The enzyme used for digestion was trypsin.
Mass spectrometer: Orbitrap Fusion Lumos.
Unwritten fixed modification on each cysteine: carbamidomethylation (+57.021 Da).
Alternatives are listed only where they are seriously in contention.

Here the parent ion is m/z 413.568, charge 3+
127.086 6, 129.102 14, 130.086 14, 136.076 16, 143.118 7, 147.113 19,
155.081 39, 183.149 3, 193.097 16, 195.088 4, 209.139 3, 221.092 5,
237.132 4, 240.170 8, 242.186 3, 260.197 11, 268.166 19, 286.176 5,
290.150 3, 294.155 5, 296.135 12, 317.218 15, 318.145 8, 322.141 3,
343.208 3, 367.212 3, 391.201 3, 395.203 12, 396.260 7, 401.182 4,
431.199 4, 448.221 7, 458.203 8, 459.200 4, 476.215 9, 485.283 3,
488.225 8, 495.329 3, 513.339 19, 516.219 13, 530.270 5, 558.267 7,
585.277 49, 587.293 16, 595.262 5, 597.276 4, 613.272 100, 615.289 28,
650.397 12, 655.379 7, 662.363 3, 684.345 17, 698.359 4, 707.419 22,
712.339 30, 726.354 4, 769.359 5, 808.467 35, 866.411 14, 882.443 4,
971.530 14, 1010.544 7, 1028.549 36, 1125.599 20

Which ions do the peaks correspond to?
  613.272 int PGYTGH
  1028.549 y10
  808.467 y8
  707.419 y7
  1125.599 y11
  147.113 y1
  268.166 b3
  513.339 y5
  136.076 imm. Y
  317.218 y3
  129.102 y1-H2O
  130.086 y1-NH3
  971.530 y9
  650.397 y6
  296.135 int TGH
  395.203 int TGHV
  260.197 y2
  476.215 int PGYTG
  240.170 a3
  318.145 int PGY
  1010.544 y10-H2O
  396.260 y4-H2O
  294.155 int GHV
  698.359 a7
  459.200 int YTGH
  726.354 b7
  183.149 a2
  322.141 int GYT
  242.186 y2-H2O

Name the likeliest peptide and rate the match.
IPGYTGHVPGLK
Estimated probability: 0.99